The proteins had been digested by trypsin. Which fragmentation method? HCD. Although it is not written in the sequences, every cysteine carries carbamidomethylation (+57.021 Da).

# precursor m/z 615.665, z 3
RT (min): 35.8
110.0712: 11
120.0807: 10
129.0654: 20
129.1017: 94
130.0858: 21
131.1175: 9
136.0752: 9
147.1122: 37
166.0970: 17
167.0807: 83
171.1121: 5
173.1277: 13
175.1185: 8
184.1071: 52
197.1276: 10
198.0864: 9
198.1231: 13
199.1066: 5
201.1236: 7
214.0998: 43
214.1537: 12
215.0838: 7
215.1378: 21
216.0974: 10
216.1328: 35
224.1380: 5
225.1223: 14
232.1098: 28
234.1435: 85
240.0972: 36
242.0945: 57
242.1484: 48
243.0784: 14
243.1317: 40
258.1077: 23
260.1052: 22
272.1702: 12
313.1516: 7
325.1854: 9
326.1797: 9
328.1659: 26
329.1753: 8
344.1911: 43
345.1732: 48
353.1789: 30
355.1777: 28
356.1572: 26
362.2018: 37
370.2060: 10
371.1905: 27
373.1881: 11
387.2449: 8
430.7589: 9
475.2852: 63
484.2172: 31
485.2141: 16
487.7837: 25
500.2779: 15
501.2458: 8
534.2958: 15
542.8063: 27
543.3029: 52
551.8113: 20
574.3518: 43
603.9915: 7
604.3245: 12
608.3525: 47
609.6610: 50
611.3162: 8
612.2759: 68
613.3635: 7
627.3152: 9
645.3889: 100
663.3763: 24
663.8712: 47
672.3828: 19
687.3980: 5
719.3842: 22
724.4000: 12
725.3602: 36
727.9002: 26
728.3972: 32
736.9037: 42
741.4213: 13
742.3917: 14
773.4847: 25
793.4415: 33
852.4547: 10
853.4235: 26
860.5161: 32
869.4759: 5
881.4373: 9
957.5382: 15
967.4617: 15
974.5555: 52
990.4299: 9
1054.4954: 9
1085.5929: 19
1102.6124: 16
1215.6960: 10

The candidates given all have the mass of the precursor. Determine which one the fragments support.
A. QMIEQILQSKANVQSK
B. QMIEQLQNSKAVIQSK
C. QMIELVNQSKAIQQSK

Candidate B. Tally of matched b and y ions: 13 for A, 22 for B and 9 for C.

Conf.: confident, 99%
Peak assignments: 129.1017 (y(1)-H2O) | 130.0858 (y(1)-NH3) | 147.1122 (y(1)) | 171.1121 (int. AV) | 198.0864 (int. QS-H2O) | 214.1537 (int. QL-CO) | 215.1378 (int. IE-CO) | 216.0974 (int. QS) | 216.1328 (y(2)-H2O) | 225.1223 (int. IE-H2O) | 232.1098 (a(2)) | 234.1435 (y(2)) | 240.0972 (int. EQ-H2O) | 242.0945 (b(2)-H2O) | 242.1484 (int. QL) | 243.0784 (b(2)-NH3) | 243.1317 (int. IE) | 258.1077 (int. EQ) | 260.1052 (b(2)) | 344.1911 (y(3)-H2O) | 345.1732 (y(3)-NH3) | 353.1789 (int. IEQ-H2O) | 355.1777 (b(3)-H2O) | 362.2018 (y(3)) | 370.2060 (int. QLQ) | 371.1905 (int. IEQ) | 373.1881 (b(3)) | 387.2449 (y(7) 2+) | 430.7589 (y(8) 2+) | 475.2852 (y(4)) | 484.2172 (b(4)-H2O) | 487.7837 (y(9) 2+) | 542.8063 (y(10)-H2O 2+) | 543.3029 (y(10)-NH3 2+) | 551.8113 (y(10) 2+) | 574.3518 (y(5)) | 608.3525 (y(11) 2+) | 609.6610 (parent-H2O 3+) | 612.2759 (b(5)-H2O) | 627.3152 (b(11)-H2O 2+) | 645.3889 (y(6)) | 663.3763 (y(12)-H2O 2+) | 663.8712 (y(12)-NH3 2+) | 672.3828 (y(12) 2+) | 725.3602 (b(6)-H2O) | 727.9002 (y(13)-H2O 2+) | 728.3972 (y(13)-H2O 2+ isotope) | 736.9037 (y(13) 2+) | 742.3917 (b(13) 2+) | 773.4847 (y(7)) | 793.4415 (y(14) 2+) | 853.4235 (b(7)-H2O) | 860.5161 (y(8)) | 957.5382 (y(9)-NH3) | 967.4617 (b(8)-H2O) | 974.5555 (y(9)) | 1054.4954 (b(9)-H2O) | 1085.5929 (y(10)-NH3) | 1102.6124 (y(10)) | 1215.6960 (y(11))